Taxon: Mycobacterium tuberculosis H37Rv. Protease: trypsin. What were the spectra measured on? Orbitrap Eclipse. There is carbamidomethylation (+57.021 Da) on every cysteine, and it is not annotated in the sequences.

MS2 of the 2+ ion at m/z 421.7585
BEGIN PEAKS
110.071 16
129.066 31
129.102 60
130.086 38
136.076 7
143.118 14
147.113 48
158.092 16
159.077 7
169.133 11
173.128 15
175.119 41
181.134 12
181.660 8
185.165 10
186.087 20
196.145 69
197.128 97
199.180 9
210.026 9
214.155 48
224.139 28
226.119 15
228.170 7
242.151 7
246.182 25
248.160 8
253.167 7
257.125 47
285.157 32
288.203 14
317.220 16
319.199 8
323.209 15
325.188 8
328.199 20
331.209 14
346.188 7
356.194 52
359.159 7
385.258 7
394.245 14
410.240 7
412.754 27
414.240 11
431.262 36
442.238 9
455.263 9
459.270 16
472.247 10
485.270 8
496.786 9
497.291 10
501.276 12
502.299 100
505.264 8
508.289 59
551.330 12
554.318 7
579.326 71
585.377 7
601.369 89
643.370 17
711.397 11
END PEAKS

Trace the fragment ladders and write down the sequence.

Precursor m/z 421.7585, charge 2+, neutral mass 841.502 Da.

y ions: C-terminus first, starting mass water plus a proton (19.018):
y1 147.113: +128.095 = K
y2 246.182: +99.069 = V
y3 317.220: +71.038 = A
y4 431.262: +114.042 = N
y5 502.299: +71.037 = A
y6 601.369: +99.070 = V
Mass difference, last y ion to MH+: 241.14 = a gap consistent with L/I + Q

Putting the steps together: <gap 241.14>VANAVK. This is not a full sequence.

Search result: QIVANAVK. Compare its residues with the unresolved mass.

241.14 = QI (calculated 241.143)
The whole peptide comes to 841.502 Da, against 841.502 measured.

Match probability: 99%
Peak annotations: y1-H2O 129.102, y1-NH3 130.086, y1 147.113, internal AN-CO 158.092, internal AN 186.087, a2 214.155, b2-H2O 224.139, y2-H2O 228.170, b2 242.151, y2 246.182, internal ANA 257.125, internal VAN 285.157, y3 317.220, b3-H2O 323.209, internal VANA 356.194, b4-H2O 394.245, precursor-H2O^2 412.754, y4-NH3 414.240, y4 431.262, y5-NH3 485.270, y5 502.299, b5-H2O 508.289, b6-H2O 579.326, y6 601.369